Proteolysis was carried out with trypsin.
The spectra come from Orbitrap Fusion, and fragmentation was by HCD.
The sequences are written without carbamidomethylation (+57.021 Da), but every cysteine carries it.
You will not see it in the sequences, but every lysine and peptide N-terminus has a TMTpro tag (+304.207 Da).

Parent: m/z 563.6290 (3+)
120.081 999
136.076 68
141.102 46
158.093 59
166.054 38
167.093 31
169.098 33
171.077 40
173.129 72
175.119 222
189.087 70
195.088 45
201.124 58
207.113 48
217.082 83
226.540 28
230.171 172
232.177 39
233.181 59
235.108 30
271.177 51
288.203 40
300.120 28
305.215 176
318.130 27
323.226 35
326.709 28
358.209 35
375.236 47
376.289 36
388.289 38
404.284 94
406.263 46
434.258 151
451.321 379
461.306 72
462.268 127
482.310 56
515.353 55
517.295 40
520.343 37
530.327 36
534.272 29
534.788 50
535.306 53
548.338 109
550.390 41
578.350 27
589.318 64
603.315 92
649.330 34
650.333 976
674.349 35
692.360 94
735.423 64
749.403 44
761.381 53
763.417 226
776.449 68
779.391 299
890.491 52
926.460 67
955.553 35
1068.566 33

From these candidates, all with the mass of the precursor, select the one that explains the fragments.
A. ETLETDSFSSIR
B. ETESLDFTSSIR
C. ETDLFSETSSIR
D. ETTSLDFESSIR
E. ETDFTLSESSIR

ETDLFSETSSIR, listed as C. Matched b and y ions stand at 6 for A, 6 for B, 11 for C, 6 for D and 7 for E.

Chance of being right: 0.99
Matched peaks: 120.081 [imm(F)] | 158.093 [y(1)-17] | 171.077 [int TS-18] | 173.129 [int SI-28] | 175.119 [y(1)] | 189.087 [int TS] | 201.124 [int SI] | 207.113 [int FS-28] | 217.082 [int TD] | 235.108 [int FS] | 271.177 [y(2)-17] | 288.203 [y(2)] | 300.120 [int SET-18] | 305.215 [intact tag] | 318.130 [int SET] | 358.209 [y(3)-17] | 375.236 [y(3)] | 406.263 [a(1)] | 434.258 [b(1)] | 462.268 [y(4)] | 517.295 [b(2)-18] | 535.306 [b(2)] | 650.333 [b(3)] | 674.349 [y(6)-18] | 692.360 [y(6)] | 735.423 [a(4)] | 761.381 [y(7)-18] | 763.417 [b(4)] | 779.391 [y(7)] | 926.460 [y(8)]